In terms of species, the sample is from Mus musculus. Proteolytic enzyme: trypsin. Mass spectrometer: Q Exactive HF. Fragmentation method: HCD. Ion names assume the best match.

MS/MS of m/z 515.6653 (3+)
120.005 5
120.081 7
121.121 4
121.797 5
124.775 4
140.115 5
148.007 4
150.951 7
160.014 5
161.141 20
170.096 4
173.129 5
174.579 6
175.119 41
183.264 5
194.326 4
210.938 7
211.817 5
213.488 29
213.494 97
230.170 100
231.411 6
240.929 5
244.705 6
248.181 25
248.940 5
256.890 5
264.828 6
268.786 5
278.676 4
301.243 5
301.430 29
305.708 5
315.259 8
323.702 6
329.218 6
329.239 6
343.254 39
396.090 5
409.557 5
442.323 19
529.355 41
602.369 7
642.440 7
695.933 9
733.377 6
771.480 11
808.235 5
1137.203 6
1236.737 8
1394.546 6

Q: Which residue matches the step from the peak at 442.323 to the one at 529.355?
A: Observed difference: 87.032. Matching residue: serine (S). Residue mass: 87.032.

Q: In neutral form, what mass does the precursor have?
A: Applying (m/z − 1.00728) × 3 yields 1543.974 Da.

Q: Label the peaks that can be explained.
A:
| m/z | ion |
|---|---|
| 175.12 | y1+ +R |
| 343.25 | b1+ +[+229.1629]-L |
| 442.32 | b2+ +V |
| 529.36 | b3+ +S |
| 642.44 | b4+ +L |
| 771.48 | b5+ +E |
| 315.26 | a1+ |
| 230.17 | tag ion |

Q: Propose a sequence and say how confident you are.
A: [+229.1629]-LVSLEELK[+229.1629]R
Match confidence: 98%
Alternative assignments: nothing close